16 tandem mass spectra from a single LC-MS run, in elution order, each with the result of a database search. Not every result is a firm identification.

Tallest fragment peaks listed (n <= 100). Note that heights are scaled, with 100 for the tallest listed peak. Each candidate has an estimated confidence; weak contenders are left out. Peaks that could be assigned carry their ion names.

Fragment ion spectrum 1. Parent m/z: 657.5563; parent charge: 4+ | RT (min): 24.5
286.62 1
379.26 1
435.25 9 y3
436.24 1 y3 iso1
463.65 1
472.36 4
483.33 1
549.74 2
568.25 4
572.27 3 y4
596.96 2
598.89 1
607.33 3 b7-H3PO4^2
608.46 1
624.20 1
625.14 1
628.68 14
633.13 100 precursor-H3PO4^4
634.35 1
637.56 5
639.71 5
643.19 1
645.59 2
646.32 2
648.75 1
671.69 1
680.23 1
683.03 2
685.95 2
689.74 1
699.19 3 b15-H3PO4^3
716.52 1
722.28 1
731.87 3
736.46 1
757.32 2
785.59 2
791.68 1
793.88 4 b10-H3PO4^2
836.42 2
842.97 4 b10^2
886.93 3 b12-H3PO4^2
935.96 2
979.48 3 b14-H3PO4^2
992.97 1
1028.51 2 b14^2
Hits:
* [+229.1629]-ALS[+79.9663]EEK[+229.1629]DEEDGENAHPYR - very likely, 95%

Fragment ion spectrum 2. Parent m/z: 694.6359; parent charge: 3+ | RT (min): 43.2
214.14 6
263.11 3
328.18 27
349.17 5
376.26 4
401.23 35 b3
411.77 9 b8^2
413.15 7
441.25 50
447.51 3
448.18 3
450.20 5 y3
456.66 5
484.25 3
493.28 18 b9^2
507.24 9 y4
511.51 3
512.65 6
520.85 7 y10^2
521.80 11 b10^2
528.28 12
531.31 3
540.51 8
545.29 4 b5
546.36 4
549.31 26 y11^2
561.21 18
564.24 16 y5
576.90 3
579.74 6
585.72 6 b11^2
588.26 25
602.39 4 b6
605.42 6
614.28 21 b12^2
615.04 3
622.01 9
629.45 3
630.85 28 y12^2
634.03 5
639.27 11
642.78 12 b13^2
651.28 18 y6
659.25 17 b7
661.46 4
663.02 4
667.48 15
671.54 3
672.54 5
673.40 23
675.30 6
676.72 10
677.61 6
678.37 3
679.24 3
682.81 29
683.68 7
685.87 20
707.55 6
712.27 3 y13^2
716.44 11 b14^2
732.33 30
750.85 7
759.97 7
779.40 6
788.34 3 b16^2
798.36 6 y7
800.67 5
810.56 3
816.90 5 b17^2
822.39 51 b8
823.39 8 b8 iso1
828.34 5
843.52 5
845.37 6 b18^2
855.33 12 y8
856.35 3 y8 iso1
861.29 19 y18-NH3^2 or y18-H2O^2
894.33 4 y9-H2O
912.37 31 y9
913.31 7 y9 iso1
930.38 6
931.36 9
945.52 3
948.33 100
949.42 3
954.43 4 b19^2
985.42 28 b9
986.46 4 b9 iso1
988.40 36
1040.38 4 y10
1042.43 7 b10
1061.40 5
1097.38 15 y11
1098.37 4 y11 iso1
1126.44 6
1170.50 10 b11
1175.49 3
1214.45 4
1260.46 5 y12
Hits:
* [+229.1629]-GGGGSGGYYGQGGM[+15.9949]SGGGW[+31.9898]R - very likely, 90%

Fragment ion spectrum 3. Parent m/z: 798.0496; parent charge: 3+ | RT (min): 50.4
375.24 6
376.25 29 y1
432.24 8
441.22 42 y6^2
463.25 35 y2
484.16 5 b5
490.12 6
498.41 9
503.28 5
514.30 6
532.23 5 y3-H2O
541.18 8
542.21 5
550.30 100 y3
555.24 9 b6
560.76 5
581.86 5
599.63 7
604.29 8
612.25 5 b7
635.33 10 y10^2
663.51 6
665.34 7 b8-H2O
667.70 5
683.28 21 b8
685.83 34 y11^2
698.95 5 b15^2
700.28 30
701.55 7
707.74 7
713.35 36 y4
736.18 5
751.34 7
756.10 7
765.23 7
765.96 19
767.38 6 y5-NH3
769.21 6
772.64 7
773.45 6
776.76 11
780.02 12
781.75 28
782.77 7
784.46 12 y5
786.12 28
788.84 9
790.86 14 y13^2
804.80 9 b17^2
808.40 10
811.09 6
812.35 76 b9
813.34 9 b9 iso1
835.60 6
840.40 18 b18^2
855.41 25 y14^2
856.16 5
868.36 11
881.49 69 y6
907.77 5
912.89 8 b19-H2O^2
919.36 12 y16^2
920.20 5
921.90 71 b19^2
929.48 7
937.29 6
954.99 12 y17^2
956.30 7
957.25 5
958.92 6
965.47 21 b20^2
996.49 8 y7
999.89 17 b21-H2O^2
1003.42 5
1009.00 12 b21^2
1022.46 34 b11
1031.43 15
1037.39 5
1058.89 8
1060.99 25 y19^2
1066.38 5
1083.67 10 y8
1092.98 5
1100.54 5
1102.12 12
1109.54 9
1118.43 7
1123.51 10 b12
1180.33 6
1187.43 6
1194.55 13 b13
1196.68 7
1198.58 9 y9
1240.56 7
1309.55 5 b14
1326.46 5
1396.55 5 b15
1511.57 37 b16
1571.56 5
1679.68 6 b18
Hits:
* EAAPDAGAEPITADSDPAYSSK[+229.1629] - near certain, 99%

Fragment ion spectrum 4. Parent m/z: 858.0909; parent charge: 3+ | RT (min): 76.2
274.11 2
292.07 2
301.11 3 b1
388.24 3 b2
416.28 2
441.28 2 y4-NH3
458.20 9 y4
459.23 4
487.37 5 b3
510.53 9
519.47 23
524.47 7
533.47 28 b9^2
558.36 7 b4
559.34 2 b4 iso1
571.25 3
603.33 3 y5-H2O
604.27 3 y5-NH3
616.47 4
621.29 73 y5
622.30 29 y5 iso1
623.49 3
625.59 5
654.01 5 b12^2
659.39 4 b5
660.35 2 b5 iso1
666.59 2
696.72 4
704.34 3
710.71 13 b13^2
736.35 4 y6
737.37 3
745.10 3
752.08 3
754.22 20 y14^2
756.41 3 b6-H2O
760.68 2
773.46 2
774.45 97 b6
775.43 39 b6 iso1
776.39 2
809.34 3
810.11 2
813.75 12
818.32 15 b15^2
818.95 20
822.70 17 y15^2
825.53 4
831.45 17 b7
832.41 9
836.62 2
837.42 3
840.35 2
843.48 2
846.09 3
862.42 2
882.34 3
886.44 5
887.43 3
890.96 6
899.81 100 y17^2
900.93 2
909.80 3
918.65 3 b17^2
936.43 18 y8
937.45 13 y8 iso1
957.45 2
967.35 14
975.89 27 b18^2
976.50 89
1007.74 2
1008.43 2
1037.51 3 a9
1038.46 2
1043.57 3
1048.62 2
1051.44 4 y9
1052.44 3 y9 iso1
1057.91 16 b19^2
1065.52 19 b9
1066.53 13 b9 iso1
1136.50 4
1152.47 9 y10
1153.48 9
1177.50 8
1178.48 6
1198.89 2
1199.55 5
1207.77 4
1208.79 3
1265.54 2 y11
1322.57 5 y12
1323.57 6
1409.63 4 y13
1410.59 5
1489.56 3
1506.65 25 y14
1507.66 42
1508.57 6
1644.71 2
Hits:
* [+229.1629]-ASVATDGPHPSGLTDSLDYPGER via the M+1 peak - near certain, 99%

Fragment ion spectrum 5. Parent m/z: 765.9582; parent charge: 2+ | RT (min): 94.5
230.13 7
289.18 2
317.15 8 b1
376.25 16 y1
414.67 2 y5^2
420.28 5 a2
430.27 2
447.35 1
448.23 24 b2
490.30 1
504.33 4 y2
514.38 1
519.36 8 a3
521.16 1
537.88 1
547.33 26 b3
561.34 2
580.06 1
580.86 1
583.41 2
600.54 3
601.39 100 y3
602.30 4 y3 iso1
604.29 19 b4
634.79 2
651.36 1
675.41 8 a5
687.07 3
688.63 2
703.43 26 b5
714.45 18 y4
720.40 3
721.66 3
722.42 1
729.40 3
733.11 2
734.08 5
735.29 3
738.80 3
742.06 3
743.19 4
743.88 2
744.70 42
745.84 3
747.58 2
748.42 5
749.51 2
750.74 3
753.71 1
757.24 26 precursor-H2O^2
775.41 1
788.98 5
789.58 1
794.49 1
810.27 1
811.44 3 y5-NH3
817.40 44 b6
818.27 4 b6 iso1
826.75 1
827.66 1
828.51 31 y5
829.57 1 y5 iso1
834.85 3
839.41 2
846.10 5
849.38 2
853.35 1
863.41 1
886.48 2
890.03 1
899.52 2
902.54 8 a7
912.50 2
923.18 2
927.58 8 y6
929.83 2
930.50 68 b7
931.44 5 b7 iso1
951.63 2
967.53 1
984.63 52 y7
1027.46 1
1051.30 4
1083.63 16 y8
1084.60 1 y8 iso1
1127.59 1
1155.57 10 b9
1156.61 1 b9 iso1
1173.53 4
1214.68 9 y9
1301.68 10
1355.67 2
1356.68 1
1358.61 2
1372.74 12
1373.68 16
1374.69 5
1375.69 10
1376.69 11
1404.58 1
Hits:
* [+229.1629]-SMVGVNLPQK[+229.1629] - near certain, 99%

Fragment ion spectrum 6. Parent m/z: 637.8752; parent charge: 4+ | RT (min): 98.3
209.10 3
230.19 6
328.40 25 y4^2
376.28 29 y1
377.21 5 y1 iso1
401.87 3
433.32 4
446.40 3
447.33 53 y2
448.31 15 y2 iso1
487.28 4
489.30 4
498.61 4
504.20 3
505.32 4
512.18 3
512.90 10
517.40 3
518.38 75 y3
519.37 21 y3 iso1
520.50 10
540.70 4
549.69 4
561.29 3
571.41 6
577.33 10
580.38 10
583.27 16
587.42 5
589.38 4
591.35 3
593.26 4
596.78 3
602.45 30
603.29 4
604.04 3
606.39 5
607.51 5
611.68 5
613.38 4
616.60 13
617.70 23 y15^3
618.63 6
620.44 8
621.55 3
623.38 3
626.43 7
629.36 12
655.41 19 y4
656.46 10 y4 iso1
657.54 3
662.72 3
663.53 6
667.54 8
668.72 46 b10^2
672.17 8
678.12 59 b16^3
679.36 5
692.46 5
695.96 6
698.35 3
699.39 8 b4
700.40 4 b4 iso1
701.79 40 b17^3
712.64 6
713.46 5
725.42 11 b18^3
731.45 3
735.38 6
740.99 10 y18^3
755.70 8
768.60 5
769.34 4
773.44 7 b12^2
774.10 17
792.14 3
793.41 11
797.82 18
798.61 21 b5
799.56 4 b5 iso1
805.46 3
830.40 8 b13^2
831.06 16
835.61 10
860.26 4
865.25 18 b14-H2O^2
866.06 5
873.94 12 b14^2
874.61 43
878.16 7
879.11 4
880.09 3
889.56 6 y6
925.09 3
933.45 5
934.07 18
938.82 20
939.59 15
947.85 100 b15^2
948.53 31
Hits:
* [+229.1629]-VQLEVGR[+28.0313]PQAPLNSFHAAK[+229.1629] - likely, 80%
* other - long shot, 20%

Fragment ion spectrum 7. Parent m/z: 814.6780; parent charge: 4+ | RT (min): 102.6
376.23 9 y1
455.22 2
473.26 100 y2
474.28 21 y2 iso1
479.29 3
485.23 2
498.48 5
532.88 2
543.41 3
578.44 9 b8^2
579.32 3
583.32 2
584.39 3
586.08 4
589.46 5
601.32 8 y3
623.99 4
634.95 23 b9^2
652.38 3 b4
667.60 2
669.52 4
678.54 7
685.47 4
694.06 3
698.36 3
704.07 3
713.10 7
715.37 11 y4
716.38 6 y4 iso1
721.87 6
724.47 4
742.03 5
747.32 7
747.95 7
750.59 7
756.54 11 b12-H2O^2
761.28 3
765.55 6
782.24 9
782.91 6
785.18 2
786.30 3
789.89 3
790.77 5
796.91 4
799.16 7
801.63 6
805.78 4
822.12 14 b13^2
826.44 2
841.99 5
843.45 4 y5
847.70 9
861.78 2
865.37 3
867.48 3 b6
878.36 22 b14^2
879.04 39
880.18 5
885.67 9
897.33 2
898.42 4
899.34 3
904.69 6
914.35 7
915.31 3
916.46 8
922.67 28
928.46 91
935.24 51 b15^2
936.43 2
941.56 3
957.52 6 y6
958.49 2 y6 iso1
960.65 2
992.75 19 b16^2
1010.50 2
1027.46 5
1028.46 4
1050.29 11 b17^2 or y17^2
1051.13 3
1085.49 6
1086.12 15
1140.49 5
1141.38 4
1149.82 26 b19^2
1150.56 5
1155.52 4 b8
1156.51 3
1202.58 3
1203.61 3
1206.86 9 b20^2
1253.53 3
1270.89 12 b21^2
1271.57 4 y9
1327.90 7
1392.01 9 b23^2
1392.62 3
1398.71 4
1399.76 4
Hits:
* [+229.1629]-AHTISQQC[+57.0215]ISSSLLLDDAQNQNQPK[+229.1629] via the M+1 peak - very likely, 95%

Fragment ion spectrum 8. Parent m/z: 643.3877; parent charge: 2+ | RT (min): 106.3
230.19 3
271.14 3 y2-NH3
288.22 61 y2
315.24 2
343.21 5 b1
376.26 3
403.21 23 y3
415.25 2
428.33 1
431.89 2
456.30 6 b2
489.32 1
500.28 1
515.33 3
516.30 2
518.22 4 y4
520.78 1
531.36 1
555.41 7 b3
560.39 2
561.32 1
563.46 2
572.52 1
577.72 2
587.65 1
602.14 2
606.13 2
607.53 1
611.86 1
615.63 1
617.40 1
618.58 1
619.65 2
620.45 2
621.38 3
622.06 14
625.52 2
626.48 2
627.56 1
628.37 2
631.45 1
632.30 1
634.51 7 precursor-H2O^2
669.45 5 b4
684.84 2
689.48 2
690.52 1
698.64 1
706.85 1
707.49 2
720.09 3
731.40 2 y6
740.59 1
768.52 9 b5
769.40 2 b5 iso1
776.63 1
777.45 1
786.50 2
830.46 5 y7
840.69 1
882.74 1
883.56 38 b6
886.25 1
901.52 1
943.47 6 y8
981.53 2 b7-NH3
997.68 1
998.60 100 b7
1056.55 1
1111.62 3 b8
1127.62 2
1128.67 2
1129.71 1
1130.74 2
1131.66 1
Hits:
* [+229.1629]-LIVNVN[+0.9840]DLR - near certain, 99%

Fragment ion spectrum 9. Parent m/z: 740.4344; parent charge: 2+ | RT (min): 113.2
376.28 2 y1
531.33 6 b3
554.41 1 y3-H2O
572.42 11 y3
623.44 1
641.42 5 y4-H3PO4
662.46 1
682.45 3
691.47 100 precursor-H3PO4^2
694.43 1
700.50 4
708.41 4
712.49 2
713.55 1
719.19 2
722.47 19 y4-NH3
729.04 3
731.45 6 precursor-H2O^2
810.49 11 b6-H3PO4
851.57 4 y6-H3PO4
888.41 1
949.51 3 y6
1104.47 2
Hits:
* [+229.1629]-TSLPLS[+79.9663]PVK[+229.1629] - very likely, 95%

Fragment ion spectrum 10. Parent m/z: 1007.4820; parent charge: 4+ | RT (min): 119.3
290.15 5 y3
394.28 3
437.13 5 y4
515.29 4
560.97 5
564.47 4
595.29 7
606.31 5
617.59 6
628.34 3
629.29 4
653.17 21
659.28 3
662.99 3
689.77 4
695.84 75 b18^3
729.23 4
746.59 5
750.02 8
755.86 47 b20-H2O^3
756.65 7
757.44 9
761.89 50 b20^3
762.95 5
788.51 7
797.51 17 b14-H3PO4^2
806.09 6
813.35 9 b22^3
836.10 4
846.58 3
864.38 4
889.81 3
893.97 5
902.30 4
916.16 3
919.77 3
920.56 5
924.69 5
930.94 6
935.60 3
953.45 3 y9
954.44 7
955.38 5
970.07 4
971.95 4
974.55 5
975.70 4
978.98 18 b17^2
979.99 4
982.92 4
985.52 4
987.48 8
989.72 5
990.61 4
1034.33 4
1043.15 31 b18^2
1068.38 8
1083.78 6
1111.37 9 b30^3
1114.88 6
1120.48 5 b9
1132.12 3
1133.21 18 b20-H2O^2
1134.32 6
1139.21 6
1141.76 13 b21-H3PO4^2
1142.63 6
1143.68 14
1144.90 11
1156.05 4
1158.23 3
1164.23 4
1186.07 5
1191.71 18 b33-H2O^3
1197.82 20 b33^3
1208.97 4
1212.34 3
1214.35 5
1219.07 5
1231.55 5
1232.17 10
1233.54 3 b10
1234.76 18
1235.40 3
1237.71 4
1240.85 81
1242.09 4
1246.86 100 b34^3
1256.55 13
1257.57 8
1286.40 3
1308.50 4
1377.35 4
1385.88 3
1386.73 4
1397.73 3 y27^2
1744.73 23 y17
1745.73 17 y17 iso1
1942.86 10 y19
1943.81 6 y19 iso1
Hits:
* [+229.1629]-VEHPNGTGVLGPHS[+79.9663]PPAQPTPGPPDNTLQETGTFPSS - very likely, 90%

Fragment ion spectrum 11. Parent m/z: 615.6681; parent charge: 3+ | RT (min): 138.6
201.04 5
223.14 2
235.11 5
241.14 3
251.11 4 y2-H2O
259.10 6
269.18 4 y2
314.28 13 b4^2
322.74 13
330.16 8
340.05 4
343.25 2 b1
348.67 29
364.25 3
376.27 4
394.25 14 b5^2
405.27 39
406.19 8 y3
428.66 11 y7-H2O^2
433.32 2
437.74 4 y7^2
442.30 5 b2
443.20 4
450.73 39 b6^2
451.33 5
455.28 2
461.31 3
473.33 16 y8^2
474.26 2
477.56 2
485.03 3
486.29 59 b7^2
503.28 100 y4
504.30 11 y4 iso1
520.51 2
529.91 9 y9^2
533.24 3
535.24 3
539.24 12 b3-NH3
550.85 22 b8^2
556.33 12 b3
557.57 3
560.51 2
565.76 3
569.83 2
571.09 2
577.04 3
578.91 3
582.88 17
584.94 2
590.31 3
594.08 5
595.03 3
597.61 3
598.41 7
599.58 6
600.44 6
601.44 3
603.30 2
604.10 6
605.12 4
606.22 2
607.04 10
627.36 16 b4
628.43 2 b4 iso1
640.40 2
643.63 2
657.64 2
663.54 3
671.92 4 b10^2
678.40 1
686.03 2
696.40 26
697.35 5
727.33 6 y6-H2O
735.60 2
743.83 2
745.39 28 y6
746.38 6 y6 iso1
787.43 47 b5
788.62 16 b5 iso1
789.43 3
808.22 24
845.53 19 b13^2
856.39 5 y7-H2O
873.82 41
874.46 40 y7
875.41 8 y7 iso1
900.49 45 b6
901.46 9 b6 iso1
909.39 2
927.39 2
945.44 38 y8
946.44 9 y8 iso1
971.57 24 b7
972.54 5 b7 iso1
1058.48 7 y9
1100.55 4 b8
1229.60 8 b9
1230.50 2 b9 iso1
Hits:
* [+229.1629]-LVNAC[+57.0215]LAEELPHIH - near certain, 99%

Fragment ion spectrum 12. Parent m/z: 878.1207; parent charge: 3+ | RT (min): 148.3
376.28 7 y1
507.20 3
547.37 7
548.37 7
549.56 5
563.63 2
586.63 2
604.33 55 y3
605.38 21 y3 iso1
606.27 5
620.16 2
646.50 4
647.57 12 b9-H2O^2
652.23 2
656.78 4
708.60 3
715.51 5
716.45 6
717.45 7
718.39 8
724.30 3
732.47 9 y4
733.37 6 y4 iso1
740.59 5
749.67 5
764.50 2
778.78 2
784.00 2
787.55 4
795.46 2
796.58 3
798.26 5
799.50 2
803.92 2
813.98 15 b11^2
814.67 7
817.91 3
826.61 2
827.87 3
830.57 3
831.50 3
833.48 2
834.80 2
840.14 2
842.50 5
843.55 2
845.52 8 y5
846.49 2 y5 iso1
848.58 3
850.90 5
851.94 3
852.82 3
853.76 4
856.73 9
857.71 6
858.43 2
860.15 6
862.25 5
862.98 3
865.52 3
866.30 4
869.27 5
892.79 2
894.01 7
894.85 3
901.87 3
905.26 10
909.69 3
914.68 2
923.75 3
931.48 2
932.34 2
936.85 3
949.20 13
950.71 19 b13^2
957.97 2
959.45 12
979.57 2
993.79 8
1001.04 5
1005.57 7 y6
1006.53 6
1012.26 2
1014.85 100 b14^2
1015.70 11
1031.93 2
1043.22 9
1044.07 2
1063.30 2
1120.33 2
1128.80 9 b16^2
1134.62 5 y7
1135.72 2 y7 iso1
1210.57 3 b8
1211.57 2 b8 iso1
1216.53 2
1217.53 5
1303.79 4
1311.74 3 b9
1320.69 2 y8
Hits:
* [+229.1629]-VNDHIC[+57.0215]EITWEC[+57.0215]LQPMK[+229.1629] via the M+1 peak - very likely, 85%
* other - long shot, 15%

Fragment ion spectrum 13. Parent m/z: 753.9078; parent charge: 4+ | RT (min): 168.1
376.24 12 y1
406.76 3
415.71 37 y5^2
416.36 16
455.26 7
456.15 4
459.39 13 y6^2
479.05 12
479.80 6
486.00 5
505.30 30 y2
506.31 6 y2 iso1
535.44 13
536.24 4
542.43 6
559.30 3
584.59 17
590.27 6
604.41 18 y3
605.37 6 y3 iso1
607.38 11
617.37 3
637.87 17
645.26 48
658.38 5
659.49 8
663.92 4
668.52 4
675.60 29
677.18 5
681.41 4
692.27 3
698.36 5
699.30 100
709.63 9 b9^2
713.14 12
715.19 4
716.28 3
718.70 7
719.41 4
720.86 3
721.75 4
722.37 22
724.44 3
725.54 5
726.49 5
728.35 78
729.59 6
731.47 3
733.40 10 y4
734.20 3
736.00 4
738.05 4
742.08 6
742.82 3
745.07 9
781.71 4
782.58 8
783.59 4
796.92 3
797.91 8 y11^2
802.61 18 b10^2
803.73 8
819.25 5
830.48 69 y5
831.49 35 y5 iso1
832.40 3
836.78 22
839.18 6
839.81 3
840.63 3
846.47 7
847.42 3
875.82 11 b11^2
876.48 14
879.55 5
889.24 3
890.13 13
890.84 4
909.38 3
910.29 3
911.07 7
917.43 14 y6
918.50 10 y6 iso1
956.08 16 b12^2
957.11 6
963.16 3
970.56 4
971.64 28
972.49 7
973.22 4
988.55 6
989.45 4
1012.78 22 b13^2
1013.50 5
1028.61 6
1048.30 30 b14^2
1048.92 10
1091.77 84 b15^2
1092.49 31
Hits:
* [+229.1629]-K[+229.1629]PPQPPGPC[+57.0215]WFC[+57.0215]LASPEVEK[+229.1629] via the M+1 peak - near certain, 99%

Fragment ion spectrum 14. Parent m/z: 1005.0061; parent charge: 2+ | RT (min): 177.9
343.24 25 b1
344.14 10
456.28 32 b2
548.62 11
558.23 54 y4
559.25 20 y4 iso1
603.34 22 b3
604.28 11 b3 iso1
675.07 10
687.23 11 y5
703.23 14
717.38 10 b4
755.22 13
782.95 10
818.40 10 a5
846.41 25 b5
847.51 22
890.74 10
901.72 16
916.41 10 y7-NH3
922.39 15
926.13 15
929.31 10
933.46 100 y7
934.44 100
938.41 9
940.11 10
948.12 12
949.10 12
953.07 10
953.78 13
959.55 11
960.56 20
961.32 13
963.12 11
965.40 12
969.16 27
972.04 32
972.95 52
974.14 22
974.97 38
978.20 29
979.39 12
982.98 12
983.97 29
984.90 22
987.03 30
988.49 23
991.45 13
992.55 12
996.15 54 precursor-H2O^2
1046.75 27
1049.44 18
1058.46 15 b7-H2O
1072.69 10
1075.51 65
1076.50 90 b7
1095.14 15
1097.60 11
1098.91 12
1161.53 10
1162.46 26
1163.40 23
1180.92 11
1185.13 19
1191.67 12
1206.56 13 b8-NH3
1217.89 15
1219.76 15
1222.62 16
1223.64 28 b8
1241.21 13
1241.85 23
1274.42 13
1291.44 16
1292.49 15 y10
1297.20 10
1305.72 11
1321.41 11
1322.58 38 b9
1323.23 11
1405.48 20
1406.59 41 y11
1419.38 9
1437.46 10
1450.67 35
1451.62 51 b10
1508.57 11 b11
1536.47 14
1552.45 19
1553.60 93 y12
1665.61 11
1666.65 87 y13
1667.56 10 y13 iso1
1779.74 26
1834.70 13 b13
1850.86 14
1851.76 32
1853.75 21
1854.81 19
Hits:
* [+229.1629]-LIFNEN[+0.9840]DFVEGYYR - toss-up, 50%
* [+229.1629]-LIFNENDFVEGYYR via the M+1 peak - long shot, 30%
* [+229.1629]-LIFN[+0.9840]ENDFVEGYYR - long shot, 10%
Deamidation and a 13C precursor both add about 1 Da.

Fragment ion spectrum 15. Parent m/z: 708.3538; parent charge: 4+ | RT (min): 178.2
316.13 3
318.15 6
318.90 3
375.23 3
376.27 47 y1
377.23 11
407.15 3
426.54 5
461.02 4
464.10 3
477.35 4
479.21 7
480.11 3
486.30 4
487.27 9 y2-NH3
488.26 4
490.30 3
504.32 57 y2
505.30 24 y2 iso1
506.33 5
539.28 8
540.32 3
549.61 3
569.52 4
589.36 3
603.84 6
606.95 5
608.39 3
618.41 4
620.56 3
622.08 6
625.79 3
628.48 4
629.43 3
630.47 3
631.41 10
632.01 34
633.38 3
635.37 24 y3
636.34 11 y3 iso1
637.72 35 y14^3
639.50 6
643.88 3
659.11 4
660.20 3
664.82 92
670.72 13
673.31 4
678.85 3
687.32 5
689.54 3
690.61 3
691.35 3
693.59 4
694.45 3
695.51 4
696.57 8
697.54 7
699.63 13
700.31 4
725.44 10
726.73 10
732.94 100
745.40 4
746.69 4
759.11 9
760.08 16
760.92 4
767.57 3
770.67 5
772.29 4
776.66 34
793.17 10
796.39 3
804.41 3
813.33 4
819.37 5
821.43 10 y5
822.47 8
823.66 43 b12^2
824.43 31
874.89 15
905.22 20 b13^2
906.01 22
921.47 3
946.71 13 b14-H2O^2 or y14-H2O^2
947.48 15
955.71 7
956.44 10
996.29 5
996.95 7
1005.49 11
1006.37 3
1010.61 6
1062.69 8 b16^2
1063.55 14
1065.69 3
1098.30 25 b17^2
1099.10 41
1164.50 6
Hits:
* [+229.1629]-FGNQEDAHEFLQYTVDAMQK[+229.1629] via the M+1 peak - toss-up, 60%
* [+229.1629]-FGN[+0.9840]QEDAHEFLQYTVDAMQK[+229.1629] - long shot, 30%
* [+229.1629]-FGNQ[+0.9840]EDAHEFLQYTVDAMQK[+229.1629] - long shot, 5%
Deamidation and a 13C precursor both add about 1 Da.

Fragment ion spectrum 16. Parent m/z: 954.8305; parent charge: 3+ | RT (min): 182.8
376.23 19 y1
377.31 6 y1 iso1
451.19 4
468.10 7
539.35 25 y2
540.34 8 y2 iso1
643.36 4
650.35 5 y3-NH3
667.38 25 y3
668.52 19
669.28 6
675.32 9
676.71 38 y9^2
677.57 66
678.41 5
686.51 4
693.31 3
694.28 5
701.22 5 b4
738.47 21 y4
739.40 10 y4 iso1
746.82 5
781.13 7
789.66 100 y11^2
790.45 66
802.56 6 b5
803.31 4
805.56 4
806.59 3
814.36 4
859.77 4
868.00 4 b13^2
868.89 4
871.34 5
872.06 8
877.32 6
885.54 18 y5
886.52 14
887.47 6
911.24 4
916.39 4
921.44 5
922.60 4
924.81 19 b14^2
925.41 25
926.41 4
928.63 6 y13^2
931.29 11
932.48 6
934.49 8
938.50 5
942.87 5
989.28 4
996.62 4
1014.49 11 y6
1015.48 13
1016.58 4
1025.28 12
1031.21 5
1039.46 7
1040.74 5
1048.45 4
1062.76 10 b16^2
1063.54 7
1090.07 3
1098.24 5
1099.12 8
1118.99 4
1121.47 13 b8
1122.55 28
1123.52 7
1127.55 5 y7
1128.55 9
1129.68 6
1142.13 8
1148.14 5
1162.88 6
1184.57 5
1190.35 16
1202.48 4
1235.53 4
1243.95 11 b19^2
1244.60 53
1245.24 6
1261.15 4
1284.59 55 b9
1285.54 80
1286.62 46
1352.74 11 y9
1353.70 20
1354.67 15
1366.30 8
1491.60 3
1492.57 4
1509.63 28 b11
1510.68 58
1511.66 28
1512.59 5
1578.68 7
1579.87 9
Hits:
* [+229.1629]-ITQETFGDYPQPQLEFAQYK[+229.1629] via the M+1 peak - very likely, 85%
* [+229.1629]-ITQETFGDYPQPQ[+0.9840]LEFAQYK[+229.1629] - long shot, 5%
Deamidation and a 13C precursor both add about 1 Da.

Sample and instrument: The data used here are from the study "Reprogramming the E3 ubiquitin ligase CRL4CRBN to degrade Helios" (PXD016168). The analysed material came from Homo sapiens. Digestion of the proteins employed trypsin. Acquisition: CID on Orbitrap Fusion Lumos. Low-resolution MS/MS; allow 0.5 m/z on fragment masses.